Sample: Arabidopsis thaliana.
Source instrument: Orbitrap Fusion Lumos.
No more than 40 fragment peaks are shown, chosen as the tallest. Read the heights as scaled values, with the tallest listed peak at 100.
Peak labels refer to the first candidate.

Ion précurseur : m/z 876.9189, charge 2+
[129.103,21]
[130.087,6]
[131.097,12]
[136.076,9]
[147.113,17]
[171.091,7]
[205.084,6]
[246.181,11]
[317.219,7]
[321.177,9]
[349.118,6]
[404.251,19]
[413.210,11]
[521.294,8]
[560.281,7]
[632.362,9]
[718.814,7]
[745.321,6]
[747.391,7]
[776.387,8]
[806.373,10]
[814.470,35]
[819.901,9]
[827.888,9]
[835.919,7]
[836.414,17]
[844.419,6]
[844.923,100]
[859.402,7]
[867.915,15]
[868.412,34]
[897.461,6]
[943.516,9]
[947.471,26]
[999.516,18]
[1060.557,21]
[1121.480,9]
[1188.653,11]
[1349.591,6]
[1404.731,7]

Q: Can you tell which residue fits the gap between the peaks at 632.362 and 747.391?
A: The two peaks differ by 115.029; this matches aspartate (D), residue mass 115.027.

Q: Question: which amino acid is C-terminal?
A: Lysine [K].

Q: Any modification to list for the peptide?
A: Yes; oxidation on M3.

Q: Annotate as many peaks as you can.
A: 147.113 = y1, 246.181 = y2, 317.219 = y3, 404.251 = y4, 632.362 = y6, 747.391 = y7, 947.471 = y9, 1060.557 = y10, 1188.653 = y11, 1404.731 = y13, 776.387 = y14++, 819.901 = y15++, 349.118 = b3, 806.373 = b7, 1121.480 = b10, 1349.591 = b12, 718.814 = b13++, 129.103 = y1-H2O, 130.087 = y1-NH3, 859.402 = b8-H2O, 844.923 = prec-CH4SO++, 867.915 = prec-H2O++, 868.412 = prec-NH3++

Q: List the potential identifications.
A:
1) NSM[Oxidation]SEKLAEDIDSAVK - very high